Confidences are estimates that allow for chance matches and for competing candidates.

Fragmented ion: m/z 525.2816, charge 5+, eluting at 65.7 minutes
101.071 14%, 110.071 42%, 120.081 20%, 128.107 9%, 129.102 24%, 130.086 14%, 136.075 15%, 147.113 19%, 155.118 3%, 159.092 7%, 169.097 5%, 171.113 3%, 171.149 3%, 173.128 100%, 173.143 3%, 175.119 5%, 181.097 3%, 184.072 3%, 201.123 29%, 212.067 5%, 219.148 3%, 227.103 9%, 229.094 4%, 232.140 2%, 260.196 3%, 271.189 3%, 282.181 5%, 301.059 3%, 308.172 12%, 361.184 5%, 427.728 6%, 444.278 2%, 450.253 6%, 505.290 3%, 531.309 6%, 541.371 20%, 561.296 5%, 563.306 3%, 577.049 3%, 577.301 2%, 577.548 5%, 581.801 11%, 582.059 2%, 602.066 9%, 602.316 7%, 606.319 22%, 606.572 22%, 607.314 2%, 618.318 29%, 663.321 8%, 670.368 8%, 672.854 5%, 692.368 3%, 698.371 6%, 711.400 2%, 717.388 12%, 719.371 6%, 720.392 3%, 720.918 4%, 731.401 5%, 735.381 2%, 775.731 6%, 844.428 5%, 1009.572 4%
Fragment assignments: 147.113 = y1 +K; 444.278 = y4 +PTV; 531.309 = y5 +S; 717.388 = y6 +W; 427.728 = y7^2+ +H; 563.306 = y10^2+ +SAL; 670.368 = y12^2+ +TI; 698.371 = y18^3+; 201.123 = b2 +TV; 129.102 = y1-18; 130.086 = y1-17; 282.181 = b3-18; 173.128 = a2; 101.071 = immonium Q; 110.071 = immonium H; 159.092 = immonium W
Likeliest peptide: TVVTEHTLHQHTISALHWSPTVK
Chance of being right: 90%
Modified residues: none
Formula: C118H184N34O34
Theoretical neutral mass: 2621.3714 Da
Error: +0.1 ppm
Intensity explained: 48%
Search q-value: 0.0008
Protein: Gem-associated protein 5 (Gemin5, Q8BX17)
Residues: 100-122
Protein's organism: Mus musculus
Stretches of unproven order: T1-V2, V3-E5, H6-H11, T12-I13, S14-L16, P20-V22

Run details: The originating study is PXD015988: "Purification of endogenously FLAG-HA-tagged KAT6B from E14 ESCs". The origin of the sample is Mus musculus. Sample details: strain: E14 embryonic stem cells; material: nuclear extract; genotype: endogenous N-terminal FLAG-HA-tagged Kat6b; treatment: FLAG affinity purification, bait KAT6B; extract: anti-FLAG pull-down eluate, in-gel trypsin digest. The sample was digested using trypsin. These are HCD spectra acquired on Orbitrap Fusion Lumos.